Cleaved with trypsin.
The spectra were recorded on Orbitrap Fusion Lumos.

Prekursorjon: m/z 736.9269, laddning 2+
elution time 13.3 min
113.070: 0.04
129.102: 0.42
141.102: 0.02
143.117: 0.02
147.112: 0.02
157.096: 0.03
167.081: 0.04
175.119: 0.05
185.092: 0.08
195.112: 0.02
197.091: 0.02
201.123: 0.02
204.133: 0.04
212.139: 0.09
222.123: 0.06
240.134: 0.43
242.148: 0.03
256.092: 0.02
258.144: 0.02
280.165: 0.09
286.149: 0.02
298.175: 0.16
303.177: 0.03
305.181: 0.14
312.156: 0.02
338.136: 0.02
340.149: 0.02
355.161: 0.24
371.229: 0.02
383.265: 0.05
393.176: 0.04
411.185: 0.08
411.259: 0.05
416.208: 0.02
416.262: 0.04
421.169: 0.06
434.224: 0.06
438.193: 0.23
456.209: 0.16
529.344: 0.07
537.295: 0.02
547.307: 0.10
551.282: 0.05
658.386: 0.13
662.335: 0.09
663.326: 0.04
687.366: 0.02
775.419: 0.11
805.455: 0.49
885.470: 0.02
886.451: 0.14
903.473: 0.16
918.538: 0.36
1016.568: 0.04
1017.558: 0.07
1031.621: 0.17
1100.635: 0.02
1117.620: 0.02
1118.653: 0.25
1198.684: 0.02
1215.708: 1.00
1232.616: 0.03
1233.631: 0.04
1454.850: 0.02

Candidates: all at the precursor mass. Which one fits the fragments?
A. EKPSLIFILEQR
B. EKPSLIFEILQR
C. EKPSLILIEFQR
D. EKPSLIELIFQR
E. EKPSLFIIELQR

B

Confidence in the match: 99%
Interpreted peaks: 175.119 = y1, 303.177 = y2, 416.262 = y3, 529.344 = y4, 658.386 = y5, 805.455 = y6, 918.538 = y7, 1031.621 = y8, 1118.653 = y9, 1215.708 = y10, 258.144 = b2, 286.149 = y2-NH3, 1100.635 = y9-H2O, 1198.684 = y10-NH3, 240.134 = b2-H2O, 157.096 = internal-PS-CO, 167.081 = internal-PS-H2O, 185.092 = internal-PS, 201.123 = internal-SL, 242.148 = internal-LQ, 280.165 = internal-PSL-H2O, 298.175 = internal-PSL, 411.259 = internal-PSLI, 687.366 = internal-PSLIFE